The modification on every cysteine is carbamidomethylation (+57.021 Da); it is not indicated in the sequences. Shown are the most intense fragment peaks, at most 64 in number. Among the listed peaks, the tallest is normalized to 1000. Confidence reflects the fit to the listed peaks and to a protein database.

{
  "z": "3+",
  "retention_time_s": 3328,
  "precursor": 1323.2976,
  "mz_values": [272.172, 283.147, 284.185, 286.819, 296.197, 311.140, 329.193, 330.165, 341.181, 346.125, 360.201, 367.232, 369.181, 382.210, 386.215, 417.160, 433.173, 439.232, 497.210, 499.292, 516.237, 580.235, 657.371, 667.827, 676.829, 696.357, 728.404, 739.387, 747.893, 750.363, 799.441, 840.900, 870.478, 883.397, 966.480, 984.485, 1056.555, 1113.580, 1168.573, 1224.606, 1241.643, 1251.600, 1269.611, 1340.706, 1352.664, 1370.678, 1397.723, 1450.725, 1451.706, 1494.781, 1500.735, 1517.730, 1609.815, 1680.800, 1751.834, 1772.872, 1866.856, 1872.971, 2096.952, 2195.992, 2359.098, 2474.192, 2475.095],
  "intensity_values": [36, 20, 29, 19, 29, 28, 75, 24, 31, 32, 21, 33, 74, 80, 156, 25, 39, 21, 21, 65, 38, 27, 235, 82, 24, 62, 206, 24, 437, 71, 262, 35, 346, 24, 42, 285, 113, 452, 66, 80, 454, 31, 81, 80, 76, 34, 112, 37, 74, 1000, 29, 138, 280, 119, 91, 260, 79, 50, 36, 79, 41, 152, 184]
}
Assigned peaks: 272.172 (y2), 329.193 (y3), 386.215 (y4), 657.371 (y7), 728.404 (y8), 799.441 (y9), 870.478 (y10), 1056.555 (y11), 1113.580 (y12), 1241.643 (y13), 1340.706 (y14), 1397.723 (y15), 1494.781 (y16), 747.893 (y16(2+)), 1609.815 (y17), 1772.872 (y18), 499.292 (b6), 984.485 (b10), 1168.573 (b12), 1269.611 (b13), 1370.678 (b14), 1517.730 (b15), 1680.800 (b16), 840.900 (b16(2+)), 1751.834 (b17), 1866.856 (b18), 2096.952 (b20), 2359.098 (b22), 1224.606 (y13-17), 739.387 (y16-17(2+)), 296.197 (b3-18), 367.232 (b4-18), 966.480 (b10-18), 1251.600 (b13-18), 1352.664 (b14-18), 676.829 (b14-18(2+)), 750.363 (b15-18(2+)), 311.140 (int. FY), 330.165 (int. TEV), 346.125 (int. DTE), 382.210 (int. PGVQ), 417.160 (int. ADTE), 433.173 (int. YDPG), 439.232 (int. PGVQG)
Potential peptides:
#1 VLTAGGFHSNPSTTFYADTEVYDPGVQGWAAAGTLGGPR: very strong
Mods: none | Formula: C178H259N47O57 | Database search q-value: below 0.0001 | Protein's organism: Myxococcus xanthus | Measured neutral mass: 3966.871 Da | Order not fixed by the main ion series: V1-G6, F7-N10, P11-S12, T19-E20, G33-L35, P38-R39

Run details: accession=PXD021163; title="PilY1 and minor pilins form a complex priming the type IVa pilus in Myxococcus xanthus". Origin (species): Myxococcus xanthus DK 1622. Sample details: strain: DK1622 derivative. Protease: trypsin. Instrument used: Q Exactive.